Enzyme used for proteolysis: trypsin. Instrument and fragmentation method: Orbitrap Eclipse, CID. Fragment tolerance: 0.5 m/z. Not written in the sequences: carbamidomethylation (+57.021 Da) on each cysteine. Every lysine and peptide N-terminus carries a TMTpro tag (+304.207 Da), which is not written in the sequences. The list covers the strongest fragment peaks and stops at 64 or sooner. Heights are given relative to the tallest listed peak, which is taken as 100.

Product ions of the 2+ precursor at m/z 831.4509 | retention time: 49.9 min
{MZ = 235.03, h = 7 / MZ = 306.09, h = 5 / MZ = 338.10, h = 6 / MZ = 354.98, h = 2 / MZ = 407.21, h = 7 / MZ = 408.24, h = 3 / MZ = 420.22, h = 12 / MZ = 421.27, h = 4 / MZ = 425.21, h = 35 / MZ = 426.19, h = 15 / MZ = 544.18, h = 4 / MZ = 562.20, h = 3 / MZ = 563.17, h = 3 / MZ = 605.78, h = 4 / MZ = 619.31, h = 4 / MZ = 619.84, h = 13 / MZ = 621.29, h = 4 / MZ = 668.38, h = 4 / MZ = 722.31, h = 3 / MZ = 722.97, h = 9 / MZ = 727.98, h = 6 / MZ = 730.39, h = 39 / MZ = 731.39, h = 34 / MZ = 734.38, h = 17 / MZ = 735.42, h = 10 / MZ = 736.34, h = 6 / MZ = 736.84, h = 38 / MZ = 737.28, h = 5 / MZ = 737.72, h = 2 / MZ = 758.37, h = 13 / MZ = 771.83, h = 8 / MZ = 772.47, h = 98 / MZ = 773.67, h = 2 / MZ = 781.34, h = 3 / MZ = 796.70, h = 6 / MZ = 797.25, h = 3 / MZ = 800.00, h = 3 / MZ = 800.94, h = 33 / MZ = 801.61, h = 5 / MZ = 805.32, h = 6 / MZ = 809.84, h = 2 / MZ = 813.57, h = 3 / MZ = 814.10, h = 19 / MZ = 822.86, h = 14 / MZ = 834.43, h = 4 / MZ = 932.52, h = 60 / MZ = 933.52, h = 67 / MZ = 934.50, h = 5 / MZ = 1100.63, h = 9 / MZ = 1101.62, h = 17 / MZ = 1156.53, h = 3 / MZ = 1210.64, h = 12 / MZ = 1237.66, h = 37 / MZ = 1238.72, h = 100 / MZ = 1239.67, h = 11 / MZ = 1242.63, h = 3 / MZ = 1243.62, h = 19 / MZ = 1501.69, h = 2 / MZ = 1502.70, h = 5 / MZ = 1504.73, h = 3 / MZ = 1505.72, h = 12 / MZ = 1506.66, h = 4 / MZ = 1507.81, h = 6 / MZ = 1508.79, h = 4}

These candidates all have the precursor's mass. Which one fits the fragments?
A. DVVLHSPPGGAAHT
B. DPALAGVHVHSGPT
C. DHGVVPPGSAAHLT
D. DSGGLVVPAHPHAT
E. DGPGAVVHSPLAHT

(D)

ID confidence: very strong
Annotated peaks:
407.21: y(4)-H2O
420.22: b(1)
421.27: b(1) iso1
425.21: y(4)
544.18: y(5)-H2O
562.20: y(5)
619.84: b(10) 2+
621.29: b(4)
730.39: y(7)
734.38: b(5)
735.42: b(5) iso1
932.52: b(7)
1100.63: b(9)
1237.66: b(10)
1242.63: y(13)